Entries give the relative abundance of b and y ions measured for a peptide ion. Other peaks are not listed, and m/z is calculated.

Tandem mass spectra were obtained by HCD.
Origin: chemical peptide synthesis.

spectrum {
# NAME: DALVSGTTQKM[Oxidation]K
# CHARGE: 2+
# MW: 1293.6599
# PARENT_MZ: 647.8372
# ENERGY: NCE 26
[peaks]
995.519/26 = y9
896.451/79 = y8
809.419/26 = y7
651.349/5 = y5
590.324/16 = y11²⁺
554.805/32 = y10²⁺
498.263/37 = y9²⁺
486.256/5 = b5
448.729/16 = y8²⁺
399.224/32 = b4
300.155/100 = b3
294.148/11 = y2
187.071/21 = b2
}

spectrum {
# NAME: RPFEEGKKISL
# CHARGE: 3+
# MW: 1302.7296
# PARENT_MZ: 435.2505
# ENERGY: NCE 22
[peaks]
774.472/4 = y7
716.336/3 = b6
659.315/49 = b5
645.429/12 = y6
588.408/3 = y5
586.825/45 = b10²⁺
574.322/9 = y10²⁺
543.309/37 = b9²⁺
530.272/54 = b4
525.795/18 = y9²⁺
486.767/14 = b8²⁺
460.313/6 = y4
401.230/13 = b3
387.740/42 = y7²⁺
330.161/3 = b5²⁺
323.218/100 = y6²⁺
265.640/2 = b4²⁺
254.161/20 = b2
219.134/16 = y2
132.102/20 = y1
}

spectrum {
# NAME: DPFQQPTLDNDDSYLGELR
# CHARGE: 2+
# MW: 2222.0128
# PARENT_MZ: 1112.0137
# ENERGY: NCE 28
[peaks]
1735.813/5 = y15
1607.755/91 = y14
1510.702/5 = y13
1409.654/9 = y12
1386.581/2 = b12
1296.570/30 = y11
1181.543/15 = y10
1067.500/7 = y9
1054.500/7 = y18²⁺
1042.484/5 = b9
1005.974/7 = y17²⁺
952.473/10 = y8
932.440/8 = y16²⁺
927.457/12 = b8
868.410/12 = y15²⁺
837.446/16 = y7
814.373/3 = b7
804.381/22 = y14²⁺
750.414/5 = y6
713.325/3 = b6
616.273/100 = b5
587.351/9 = y5
488.214/53 = b4
474.267/19 = y4
417.246/3 = y3
360.155/20 = b3
288.203/11 = y2
213.087/10 = b2
175.119/6 = y1
}